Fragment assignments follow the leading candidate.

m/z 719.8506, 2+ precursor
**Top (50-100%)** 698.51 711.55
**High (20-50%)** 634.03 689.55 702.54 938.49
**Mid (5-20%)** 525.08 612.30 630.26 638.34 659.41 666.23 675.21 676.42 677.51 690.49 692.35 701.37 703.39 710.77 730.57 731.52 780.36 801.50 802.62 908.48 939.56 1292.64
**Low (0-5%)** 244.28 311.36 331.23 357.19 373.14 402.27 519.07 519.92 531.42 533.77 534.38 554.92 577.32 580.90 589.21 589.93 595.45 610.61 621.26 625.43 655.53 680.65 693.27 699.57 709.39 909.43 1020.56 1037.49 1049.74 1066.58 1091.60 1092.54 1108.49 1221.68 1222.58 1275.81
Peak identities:
- b_2+, 244.28
- y_3+, 331.23
- b_3+, 373.14
- y_4+, 402.27
- y_10-H2O++, 525.08
- y_5+, 531.42
- b_5-NH3+, 621.26
- y_12++, 634.03
- b_5+, 638.34
- y_6+, 659.41
- b_6-NH3+, 692.35
- b_6-NH3+ isotope, 693.27
- b_6+, 709.39
- parent-H2O++, 710.77
- y_7+, 730.57
- y_7+ isotope, 731.52
- b_7+, 780.36
- y_8+, 801.50
- y_8+ isotope, 802.62
- b_8+, 908.48
- b_8+ isotope, 909.43
- y_9+, 938.49
- y_9+ isotope, 939.56
- b_9+, 1037.49
- y_10+, 1066.58
- b_10+, 1108.49
- b_11+, 1221.68
- b_12+, 1292.64
Sequence: [+43.0058]-EAEQHAAQEALAK
Confidence in the match: good, 85%
Other candidates: other (speculative, 15%)
Modified residues: carbamylation on the N-terminus; Explained intensity: 36%; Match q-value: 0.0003

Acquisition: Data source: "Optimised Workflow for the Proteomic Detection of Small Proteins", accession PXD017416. Biological source: Bacillus subtilis subsp. subtilis str. 168. Conditions of this sample: strain: 168 trp+; material: cells; extract: Lys-C digest; method: LTQ Orbitrap Elite, CID. Fragmentation by CID. Expect fragment mass errors of up to 0.5 m/z.